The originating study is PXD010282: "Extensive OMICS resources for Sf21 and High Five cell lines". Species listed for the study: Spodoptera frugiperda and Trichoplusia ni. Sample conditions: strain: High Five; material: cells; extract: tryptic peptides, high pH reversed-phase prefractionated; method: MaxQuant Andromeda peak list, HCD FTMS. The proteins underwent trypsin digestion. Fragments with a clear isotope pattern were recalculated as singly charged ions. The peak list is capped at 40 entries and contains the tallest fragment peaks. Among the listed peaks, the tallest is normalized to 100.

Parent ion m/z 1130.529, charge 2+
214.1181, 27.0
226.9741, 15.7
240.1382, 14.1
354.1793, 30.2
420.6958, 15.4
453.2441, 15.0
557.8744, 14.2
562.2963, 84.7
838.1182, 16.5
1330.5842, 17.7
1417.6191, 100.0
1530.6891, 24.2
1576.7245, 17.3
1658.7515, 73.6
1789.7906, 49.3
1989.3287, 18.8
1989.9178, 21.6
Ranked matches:
1) NVASVMGALSSTSSSFGN[+0.9840]AAASSR (high)
Modifications: deamidation on N18; Calculated mass: 2259.0437 Da; Bond coverage: 7 of 23; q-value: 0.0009; Source protein: Phosphatidylinositol-binding clathrin assembly protein LAP isoform X1 (LOC113499322, A0A7E5W4X5); Measured neutral mass: 2259.043 Da; Order not shown by the fragments: N1-V2, A3-V5, G7-A8, S11-N18, A19-R24
Peak identities:
- b2, 214.12
- b4-H2O, 354.18
- b5-H2O, 453.24
- y6, 562.30
- y14, 1330.58
- y15, 1417.62
- y16, 1530.69
- y18, 1658.75
- y19, 1789.79